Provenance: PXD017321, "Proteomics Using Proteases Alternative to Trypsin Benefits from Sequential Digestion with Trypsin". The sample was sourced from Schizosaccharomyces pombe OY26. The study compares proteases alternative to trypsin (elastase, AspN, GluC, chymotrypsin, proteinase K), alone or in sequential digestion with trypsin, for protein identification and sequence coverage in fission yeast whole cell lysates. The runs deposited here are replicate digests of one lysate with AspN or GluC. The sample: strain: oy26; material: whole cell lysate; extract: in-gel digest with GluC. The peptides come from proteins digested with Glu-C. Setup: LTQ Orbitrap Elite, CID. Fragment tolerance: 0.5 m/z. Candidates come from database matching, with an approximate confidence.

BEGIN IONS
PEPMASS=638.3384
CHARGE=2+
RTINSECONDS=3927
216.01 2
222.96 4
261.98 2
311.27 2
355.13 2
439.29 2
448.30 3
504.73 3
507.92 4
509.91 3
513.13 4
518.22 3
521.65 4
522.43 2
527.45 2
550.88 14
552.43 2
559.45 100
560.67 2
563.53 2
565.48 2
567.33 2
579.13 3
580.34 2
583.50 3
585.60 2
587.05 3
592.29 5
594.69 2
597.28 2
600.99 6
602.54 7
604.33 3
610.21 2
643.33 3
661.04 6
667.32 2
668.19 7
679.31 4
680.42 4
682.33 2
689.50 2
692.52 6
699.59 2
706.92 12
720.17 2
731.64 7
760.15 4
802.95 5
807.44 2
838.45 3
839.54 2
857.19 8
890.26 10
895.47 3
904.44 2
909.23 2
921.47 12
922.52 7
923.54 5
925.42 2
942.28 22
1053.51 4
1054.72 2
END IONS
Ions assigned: 559.45 = y10++; 921.47 = y8+; 922.52 = y8+ 13C; 679.31 = y6+; 1053.51 = b10+; 222.96 = y2+; 838.45 = b8+; 579.13 = b6-H2O+; 807.44 = y7+; 597.28 = b6+; 925.42 = b9+; 355.13 = b4+; 839.54 = b8+ 13C
Leading candidate: ASPVNQKLSQFG, 0.99
Elemental formula: C56H90N16O18
Calculated monoisotopic mass: 1274.6619 Da
Error: +0.3 ppm
Bonds covered: 7 of 11
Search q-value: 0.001
Protein's organism: Schizosaccharomyces pombe
Specificity: one end was not made by the enzyme
Residues whose order the peaks leave open: A1-S2, P3-V4, K7-L8, F11-G12